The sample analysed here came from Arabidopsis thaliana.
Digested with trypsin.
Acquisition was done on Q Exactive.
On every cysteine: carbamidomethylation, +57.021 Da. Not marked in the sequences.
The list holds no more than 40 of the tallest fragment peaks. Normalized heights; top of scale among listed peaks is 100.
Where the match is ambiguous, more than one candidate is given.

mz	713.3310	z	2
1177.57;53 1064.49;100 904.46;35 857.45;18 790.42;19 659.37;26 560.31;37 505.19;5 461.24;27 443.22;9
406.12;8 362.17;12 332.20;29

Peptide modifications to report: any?
Yes, this peptide carries oxidation on M1.

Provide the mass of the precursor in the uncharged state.
Taking the proton mass 1.00728 off the m/z and then multiplying by 2 gives 1424.647 Da.

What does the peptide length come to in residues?
It has 13 residues.

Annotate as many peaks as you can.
{"y5": 461.24, "y6": 560.31, "y7": 659.37, "y8": 790.42, "y9": 904.46, "y10": 1064.49, "y11": 1177.57, "b3": 362.17, "y5-H2O": 443.22, "internal-CNM": 406.12, "internal-CNMV": 505.19}

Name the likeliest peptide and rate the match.
M[Oxidation]TLCNMVVEAGGK - near certain

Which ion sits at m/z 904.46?
The signal at m/z 904.46 corresponds to y9, namely the last 9 residues (NMVVEAGGK), charge 1+.

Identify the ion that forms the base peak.
The signal at m/z 1064.49 is annotated y10: the last 10 residues (CNMVVEAGGK), charge 1+.

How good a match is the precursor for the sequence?
Referenced to the computed m/z of 713.3304, the error is +0.9 ppm.

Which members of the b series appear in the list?
b3.